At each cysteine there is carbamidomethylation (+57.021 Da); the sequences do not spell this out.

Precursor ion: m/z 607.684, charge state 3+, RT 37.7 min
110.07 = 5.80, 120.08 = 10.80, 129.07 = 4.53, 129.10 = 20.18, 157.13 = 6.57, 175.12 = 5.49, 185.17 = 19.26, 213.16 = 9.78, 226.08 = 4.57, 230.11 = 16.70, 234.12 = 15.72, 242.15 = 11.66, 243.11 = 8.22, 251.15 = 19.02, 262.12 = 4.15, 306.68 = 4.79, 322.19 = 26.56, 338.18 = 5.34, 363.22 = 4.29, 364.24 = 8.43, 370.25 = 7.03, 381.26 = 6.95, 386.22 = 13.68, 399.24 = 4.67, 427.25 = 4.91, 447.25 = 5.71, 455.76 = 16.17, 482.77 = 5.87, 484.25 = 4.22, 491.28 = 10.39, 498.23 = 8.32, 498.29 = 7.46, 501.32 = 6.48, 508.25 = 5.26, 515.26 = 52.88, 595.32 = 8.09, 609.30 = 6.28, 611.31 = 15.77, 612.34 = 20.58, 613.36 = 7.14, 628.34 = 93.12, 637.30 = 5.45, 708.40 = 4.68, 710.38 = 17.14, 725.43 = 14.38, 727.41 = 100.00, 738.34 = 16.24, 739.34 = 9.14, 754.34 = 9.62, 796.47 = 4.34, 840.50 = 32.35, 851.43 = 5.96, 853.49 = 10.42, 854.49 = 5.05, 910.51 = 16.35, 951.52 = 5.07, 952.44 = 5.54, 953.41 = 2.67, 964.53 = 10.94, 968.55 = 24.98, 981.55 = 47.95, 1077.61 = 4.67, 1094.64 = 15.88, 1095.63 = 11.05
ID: KLQNQLQGAIVIERPN - 99%
PTMs: none | Calculated monoisotopic mass: 1820.0268 Da | Explained intensity: 73% | Order taken from the database: K1-Q3, N4-Q5, P15-N16
Assignments:
129.07	int. GA
185.17	int. IV-CO
213.16	int. IV
230.11	y_2
242.15	int. LQ
243.11	int. QN
306.68	b_5++
363.22	b_6++
370.25	b_3
386.22	y_3
399.24	int. IER
427.25	b_7++
447.25	b_8-NH3++
455.76	b_8++
482.77	b_9-NH3++
491.28	b_9++
498.23	y_4-NH3
515.26	y_4
595.32	b_5-NH3
611.31	y_5-NH3
612.34	b_5
628.34	y_5
708.40	b_6-NH3
710.38	y_6-NH3
725.43	b_6
727.41	y_6
796.47	b_14++
840.50	y_7
853.49	b_7
910.51	b_8
951.52	y_9-NH3
964.53	b_9-NH3
968.55	y_9
981.55	b_9
1077.61	b_10-NH3
1094.64	b_10

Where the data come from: Source organism: Homo sapiens. Dissociation method: HCD.